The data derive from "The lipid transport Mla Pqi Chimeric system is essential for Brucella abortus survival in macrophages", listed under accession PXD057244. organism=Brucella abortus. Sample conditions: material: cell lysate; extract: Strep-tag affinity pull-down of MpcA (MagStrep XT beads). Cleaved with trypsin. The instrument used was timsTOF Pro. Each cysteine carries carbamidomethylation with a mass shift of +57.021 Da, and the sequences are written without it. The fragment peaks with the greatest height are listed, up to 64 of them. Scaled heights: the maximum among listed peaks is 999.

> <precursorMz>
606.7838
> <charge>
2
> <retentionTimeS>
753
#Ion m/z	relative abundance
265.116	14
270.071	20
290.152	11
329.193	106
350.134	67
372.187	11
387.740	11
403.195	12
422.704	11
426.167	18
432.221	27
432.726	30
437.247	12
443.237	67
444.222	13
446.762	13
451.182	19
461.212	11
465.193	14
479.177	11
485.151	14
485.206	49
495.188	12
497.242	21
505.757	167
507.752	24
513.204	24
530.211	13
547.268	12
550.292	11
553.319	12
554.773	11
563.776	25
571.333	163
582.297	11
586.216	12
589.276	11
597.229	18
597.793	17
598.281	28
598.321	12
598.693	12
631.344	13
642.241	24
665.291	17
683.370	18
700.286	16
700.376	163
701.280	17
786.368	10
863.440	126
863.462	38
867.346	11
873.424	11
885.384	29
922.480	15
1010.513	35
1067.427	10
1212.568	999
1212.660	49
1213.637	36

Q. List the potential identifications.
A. SDFYEKNPGR
Confidence: 0.99

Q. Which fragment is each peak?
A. 329.19 -> y3, 350.13 -> b3, 372.19 -> int(EKN), 426.17 -> int(DFY), 432.22 -> y7^2+, 432.73 -> y7^2+ iso1, 443.24 -> y4, 485.21 -> a4, 495.19 -> b4-18, 497.24 -> y8-17^2+, 505.76 -> y8^2+, 513.20 -> b4, 571.33 -> y5, 598.28 -> precursor-17^2+, 642.24 -> b5, 700.38 -> y6, 863.44 -> y7, 867.35 -> b7-17, 1010.51 -> y8, 1212.57 -> precursor

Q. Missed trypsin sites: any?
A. 1 missed, following K6.